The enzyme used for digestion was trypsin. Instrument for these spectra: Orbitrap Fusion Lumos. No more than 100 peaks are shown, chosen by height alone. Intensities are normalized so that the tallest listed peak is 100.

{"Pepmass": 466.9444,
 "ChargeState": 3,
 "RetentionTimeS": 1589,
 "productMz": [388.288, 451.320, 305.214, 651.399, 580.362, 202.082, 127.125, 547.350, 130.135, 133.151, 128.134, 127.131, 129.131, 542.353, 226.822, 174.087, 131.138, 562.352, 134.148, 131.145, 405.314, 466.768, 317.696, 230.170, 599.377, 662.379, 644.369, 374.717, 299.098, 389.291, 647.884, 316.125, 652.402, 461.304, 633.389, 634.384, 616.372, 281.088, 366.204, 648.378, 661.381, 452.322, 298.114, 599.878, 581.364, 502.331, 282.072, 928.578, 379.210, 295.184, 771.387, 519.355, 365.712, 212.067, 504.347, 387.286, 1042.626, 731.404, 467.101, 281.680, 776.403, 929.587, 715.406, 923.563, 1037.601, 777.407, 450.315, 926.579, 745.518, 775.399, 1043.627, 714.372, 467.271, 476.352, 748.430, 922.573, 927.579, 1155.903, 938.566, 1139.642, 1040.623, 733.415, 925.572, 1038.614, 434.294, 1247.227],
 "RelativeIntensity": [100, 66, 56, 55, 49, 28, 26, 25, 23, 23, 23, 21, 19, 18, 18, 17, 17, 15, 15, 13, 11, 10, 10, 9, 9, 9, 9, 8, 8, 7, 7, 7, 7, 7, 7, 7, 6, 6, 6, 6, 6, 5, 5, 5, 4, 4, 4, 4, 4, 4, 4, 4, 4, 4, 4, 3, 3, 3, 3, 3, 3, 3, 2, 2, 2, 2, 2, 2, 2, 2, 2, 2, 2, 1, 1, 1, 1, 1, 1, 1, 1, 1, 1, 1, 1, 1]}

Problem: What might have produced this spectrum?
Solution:
1. NSNK[+304.2071]AEK[+304.2071] [almost certain, 99%]

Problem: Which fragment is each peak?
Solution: 127.125 [reporter] | 127.131 [reporter] | 128.134 [reporter] | 129.131 [reporter] | 130.135 [reporter] | 131.138 [reporter] | 131.145 [reporter] | 133.151 [reporter] | 134.148 [reporter] | 174.087 [a2] | 202.082 [b2] | 281.680 [y2-18^2] | 298.114 [b3-18] | 299.098 [b3-17] | 305.214 [intact tag] | 316.125 [b3] | 365.712 [b4-18^2] | 366.204 [b4-17^2] | 374.717 [b4^2] | 434.294 [y1-17] | 451.320 [y1] | 452.322 [y1 13C] | 476.352 [K[+304.2071]A-28 internal] | 504.347 [K[+304.2071]A internal] | 519.355 [NK[+304.2071]-28 internal] | 542.353 [y4^2] | 547.350 [NK[+304.2071] internal] | 562.352 [y2-18] | 580.362 [y2] | 581.364 [y2 13C] | 599.377 [y5^2] | 599.878 [y5^2 13C] | 616.372 [SNK[+304.2071]-18 internal] | 633.389 [y3-18] | 634.384 [SNK[+304.2071] internal] | 651.399 [y3] | 652.402 [y3 13C] | 731.404 [b4-17] | 748.430 [b4]

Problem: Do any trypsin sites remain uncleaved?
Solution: The chain stayed uncut after K4, which makes 1.